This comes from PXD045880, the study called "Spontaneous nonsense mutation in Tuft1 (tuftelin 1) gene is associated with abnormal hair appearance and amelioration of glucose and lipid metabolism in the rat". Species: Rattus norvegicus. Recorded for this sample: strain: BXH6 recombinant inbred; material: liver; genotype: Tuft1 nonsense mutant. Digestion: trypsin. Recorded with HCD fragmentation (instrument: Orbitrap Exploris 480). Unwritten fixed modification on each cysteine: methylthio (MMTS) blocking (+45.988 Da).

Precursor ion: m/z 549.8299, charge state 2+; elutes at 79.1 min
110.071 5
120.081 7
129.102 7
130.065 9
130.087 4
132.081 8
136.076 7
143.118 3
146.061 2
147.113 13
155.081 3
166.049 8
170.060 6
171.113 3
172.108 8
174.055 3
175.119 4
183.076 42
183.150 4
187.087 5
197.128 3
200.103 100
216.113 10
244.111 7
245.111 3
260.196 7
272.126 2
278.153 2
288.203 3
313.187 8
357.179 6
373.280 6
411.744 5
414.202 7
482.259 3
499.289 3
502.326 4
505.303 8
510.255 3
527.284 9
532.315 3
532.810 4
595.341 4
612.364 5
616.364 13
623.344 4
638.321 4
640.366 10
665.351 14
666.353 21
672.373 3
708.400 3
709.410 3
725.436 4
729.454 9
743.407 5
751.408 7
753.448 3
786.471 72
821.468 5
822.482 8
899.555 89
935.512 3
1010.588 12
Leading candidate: AQLGLNELLK
Confidence: 99%
Elemental formula: C49H87N13O15
Precursor mass error: +0.7 ppm
Backbone bonds with an ion: 8 of 9
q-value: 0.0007
Protein match: L-serine dehydratase/L-threonine deaminase (Sds, P09367)
Stretches of unproven order: A1-Q2
Matched peaks:
- 129.102: y1-18
- 130.087: y1-17
- 143.118: int LG-28
- 147.113: y1
- 171.113: int LG
- 172.108: a2
- 183.076: b2-17
- 200.103: b2
- 260.196: y2
- 313.187: b3
- 357.179: int LNE
- 373.280: y3
- 502.326: y4
- 505.303: y9-18^2+
- 616.364: y5
- 729.454: y6
- 786.471: y7
- 899.555: y8
- 935.512: b9-17
- 1010.588: y9-17